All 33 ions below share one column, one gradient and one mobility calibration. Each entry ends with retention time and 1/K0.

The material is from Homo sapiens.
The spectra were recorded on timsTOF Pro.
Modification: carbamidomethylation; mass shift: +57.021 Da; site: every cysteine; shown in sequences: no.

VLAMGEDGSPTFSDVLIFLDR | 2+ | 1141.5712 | 106.0 min | 1.279
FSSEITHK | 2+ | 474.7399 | 16.1 min | 0.827
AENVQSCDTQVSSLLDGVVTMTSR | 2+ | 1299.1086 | 89.5 min | 1.337
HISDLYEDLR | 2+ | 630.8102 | 47.7 min | 0.965
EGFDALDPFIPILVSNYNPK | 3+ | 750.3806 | 107.1 min | 1.009
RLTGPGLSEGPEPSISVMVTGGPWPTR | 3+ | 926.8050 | 78.7 min | 1.015
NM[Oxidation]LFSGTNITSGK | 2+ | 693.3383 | 45.2 min | 0.990
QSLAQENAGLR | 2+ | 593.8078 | 28.7 min | 0.910
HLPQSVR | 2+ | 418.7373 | 11.7 min | 0.809
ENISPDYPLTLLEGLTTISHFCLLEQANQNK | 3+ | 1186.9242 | 110.1 min | 1.172
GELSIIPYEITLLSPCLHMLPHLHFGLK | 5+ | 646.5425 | 104.4 min | 0.914
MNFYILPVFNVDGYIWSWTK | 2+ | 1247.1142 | 113.2 min | 1.314
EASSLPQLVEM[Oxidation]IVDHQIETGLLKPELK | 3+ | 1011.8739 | 105.2 min | 1.197
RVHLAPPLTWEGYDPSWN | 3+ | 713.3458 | 76.4 min | 0.892
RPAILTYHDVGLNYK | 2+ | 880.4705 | 47.5 min | 1.164
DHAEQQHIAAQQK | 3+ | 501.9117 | 4.2 min | 0.810
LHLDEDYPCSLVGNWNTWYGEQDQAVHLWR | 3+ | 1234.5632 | 91.1 min | 1.113
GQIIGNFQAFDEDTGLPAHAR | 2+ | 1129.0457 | 67.1 min | 1.308
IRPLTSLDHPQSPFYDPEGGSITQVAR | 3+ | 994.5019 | 65.0 min | 1.070
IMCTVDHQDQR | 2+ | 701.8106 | 19.0 min | 0.992
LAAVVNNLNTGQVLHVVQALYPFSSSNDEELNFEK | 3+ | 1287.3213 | 103.4 min | 1.173
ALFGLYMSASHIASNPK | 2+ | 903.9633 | 64.8 min | 1.230
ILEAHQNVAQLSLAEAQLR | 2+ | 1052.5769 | 61.0 min | 1.239
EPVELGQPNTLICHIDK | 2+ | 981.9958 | 59.6 min | 1.175
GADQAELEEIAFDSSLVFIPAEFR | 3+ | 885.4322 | 109.1 min | 1.135
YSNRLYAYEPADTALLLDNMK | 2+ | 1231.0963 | 88.0 min | 1.329
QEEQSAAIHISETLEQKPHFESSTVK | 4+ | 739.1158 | 50.3 min | 0.996
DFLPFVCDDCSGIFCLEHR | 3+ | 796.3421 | 94.4 min | 1.007
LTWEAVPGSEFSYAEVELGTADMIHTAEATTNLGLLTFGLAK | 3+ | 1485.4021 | 114.0 min | 1.296
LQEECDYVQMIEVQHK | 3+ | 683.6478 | 56.1 min | 0.925
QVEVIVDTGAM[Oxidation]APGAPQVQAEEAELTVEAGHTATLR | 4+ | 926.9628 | 78.0 min | 1.174
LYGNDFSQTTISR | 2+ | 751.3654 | 45.7 min | 1.022
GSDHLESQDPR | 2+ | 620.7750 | 14.8 min | 0.922